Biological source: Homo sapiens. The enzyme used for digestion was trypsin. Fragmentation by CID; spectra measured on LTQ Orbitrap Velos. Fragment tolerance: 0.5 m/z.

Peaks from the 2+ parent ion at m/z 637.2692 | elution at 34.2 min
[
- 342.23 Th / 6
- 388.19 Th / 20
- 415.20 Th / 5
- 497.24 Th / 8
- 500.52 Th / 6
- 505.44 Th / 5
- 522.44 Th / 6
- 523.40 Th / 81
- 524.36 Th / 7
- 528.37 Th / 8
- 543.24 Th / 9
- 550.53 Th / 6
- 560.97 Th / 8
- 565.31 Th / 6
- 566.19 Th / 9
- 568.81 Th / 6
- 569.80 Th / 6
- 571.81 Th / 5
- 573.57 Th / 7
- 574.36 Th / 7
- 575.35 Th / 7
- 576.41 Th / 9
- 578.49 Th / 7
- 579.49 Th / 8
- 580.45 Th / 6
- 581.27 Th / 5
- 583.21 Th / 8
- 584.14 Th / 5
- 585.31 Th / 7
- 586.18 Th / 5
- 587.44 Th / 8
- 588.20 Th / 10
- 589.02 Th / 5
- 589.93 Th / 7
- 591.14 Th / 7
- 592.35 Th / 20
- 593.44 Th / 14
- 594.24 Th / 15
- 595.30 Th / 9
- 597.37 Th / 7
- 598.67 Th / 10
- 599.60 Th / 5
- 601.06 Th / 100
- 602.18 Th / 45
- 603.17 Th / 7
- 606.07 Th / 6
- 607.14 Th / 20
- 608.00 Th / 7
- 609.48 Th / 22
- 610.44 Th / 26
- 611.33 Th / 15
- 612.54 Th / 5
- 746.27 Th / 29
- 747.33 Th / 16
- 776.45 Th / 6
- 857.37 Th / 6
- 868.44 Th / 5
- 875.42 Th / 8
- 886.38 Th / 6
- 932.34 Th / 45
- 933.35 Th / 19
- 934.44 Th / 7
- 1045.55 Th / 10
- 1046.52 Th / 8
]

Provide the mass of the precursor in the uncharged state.
It is 1272.524 Da, since (m/z − 1.00728) × 2 gives that value.

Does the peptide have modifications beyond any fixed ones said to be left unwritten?
Yes, this peptide carries phosphorylation on Y7.

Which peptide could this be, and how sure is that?
LDLGEDY(+79.97)PSGK
Posterior probability: 99%

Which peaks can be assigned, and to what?
b3: 342.23
y4: 388.19
y9^2: 523.40
b5: 528.37
y6: 746.27
y6 isotope: 747.33
y7-H2O: 857.37
y7: 875.42
b7: 886.38
y8: 932.34
y8 isotope: 933.35
y9: 1045.55
y9 isotope: 1046.52

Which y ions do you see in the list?
y4, y6, y7, y8 and y9.

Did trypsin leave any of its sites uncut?
The peptide contains none.

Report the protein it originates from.
ATP-dependent RNA helicase DHX15 (DHX15, O43143), residues 7 to 17.

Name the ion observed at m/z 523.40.
Ion: y9^2. m/z: 523.40. Corresponds to the last 9 residues (LGEDYPSGK), charge 2+.